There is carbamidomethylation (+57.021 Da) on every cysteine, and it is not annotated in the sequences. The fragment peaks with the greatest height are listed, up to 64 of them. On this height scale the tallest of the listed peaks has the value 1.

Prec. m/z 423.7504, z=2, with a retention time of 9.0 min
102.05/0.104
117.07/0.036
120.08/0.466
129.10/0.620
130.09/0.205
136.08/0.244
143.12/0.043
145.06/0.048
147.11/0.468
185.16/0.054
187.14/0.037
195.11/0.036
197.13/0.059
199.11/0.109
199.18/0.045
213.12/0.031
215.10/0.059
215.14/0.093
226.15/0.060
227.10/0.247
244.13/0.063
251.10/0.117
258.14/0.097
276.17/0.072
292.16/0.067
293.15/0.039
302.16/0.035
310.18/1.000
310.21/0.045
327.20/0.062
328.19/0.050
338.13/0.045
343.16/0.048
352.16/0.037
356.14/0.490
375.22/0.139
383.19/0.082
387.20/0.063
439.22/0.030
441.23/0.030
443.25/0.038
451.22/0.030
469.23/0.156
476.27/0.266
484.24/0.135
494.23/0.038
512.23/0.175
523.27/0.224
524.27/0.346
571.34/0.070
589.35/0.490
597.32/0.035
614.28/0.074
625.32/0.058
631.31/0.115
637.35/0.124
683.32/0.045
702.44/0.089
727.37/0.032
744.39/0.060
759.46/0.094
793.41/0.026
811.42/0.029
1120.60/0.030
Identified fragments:
y1 147.11
y3 375.22
y4 476.27
y5 589.35
y6 702.44
y7 759.46
b2 145.06
b3 258.14
y1-H2O 129.10
y1-NH3 130.09
y2-H2O 244.13
y5-H2O 571.34
a2 117.07
internal LTLD 443.25
Putative peptide: SGILTLDK 0.99
Elemental formula: C37H67N9O13; Calculated monoisotopic mass: 845.4858 Da; Precursor error: +0.5 ppm; Matched intensity: 32%; Bonds covered: 6 of 7; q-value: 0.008; Order not fixed by the main ion series: L6-D7

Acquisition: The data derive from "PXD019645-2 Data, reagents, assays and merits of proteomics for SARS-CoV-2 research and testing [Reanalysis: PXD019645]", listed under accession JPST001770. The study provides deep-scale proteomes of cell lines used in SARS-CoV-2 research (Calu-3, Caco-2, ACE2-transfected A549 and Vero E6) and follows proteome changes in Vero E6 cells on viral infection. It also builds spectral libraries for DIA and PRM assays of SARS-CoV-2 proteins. Cell line proteomes, deep-scale with peptide fractionation; LC-MS/MS on an Orbitrap Fusion Lumos; reanalysed with MaxQuant. The protease here was trypsin. Mass spectrometer: Orbitrap Fusion Lumos.